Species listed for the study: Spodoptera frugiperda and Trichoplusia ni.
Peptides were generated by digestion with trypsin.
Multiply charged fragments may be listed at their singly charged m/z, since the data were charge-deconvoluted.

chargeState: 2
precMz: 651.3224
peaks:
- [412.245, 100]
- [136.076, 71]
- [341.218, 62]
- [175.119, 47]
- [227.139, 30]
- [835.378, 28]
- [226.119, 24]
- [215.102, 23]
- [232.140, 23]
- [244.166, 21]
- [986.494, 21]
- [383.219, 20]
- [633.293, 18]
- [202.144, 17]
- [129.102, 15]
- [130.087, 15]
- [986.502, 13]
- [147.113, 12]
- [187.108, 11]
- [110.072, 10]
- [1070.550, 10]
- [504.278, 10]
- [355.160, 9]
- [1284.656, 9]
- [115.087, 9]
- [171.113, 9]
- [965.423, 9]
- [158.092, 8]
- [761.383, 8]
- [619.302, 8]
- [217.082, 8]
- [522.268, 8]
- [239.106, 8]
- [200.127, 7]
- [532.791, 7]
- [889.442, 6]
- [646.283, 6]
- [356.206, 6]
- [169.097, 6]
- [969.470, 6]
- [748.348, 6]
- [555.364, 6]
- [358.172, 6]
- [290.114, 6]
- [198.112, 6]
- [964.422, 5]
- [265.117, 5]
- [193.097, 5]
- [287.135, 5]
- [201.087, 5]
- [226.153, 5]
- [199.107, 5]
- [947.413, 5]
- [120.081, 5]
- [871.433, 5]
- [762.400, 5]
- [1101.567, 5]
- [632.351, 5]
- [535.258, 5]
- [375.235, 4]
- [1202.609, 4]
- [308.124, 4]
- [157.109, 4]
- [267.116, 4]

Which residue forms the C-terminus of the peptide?
That is lysine (K).

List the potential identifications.
VDTPQEYQPPK [high]

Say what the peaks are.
{"129.102": "y1-H2O", "130.087": "y1-NH3", "136.076": "Y immonium", "147.113": "y1", "187.108": "a2", "215.102": "b2", "226.153": "y2-H2O", "227.139": "y2-NH3", "244.166": "y2", "341.218": "y3", "355.160": "internal PQE", "646.283": "internal PQEYQ", "761.383": "y6", "871.433": "y7-H2O", "889.442": "y7", "969.470": "y8-NH3", "986.494": "y8"}

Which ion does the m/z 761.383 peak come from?
m/z 761.383: y6, the last 6 residues (EYQPPK), charge 1+.

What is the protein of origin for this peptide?
Extended synaptotagmin-1 isoform X1 (LOC118262409, A0A9R0EFH1, Spodoptera frugiperda), residues 655 to 665.

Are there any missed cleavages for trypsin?
Zero missed sites.